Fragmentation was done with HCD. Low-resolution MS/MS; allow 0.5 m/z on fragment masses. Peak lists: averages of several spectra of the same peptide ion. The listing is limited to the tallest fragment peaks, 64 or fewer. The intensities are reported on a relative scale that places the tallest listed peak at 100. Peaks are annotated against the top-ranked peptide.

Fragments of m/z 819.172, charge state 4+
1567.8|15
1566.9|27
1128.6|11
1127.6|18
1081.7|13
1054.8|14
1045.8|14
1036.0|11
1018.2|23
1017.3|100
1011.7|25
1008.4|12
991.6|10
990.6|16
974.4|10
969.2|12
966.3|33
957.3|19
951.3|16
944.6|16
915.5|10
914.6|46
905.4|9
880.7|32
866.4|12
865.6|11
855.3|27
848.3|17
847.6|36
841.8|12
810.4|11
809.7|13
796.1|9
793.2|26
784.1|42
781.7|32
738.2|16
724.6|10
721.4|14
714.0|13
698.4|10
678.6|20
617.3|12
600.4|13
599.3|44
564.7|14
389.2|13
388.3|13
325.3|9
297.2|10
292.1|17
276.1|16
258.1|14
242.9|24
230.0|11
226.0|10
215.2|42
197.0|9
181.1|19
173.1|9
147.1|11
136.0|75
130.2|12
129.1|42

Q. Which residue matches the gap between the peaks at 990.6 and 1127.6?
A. The gap equals 137.0 and corresponds to histidine (H), which has a residue mass of 137.1.

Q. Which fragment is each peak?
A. [(129.1, "y1-H2O"), (136.0, "Imm-Y"), (147.1, "y1"), (215.2, "a2"), (258.1, "y2-H2O"), (276.1, "y2"), (388.3, "b3-H2O"), (599.3, "y5"), (600.4, "y5 isotope"), (617.3, "b5-H2O"), (678.6, "y20+++"), (698.4, "b12++"), (721.4, "y21+++"), (793.2, "y23+++"), (847.6, "y24+++"), (855.3, "y16++"), (880.7, "y25+++"), (914.6, "y26+++"), (944.6, "b18-H2O++"), (990.6, "y8"), (991.6, "y8 isotope"), (1017.3, "y20++"), (1127.6, "y9"), (1128.6, "y9 isotope"), (1566.9, "y14"), (1567.8, "y14 isotope")]

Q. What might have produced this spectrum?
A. ELYQTVYSEKPGAVAAPTAGLHFDEPLLEK (very strong, 99%)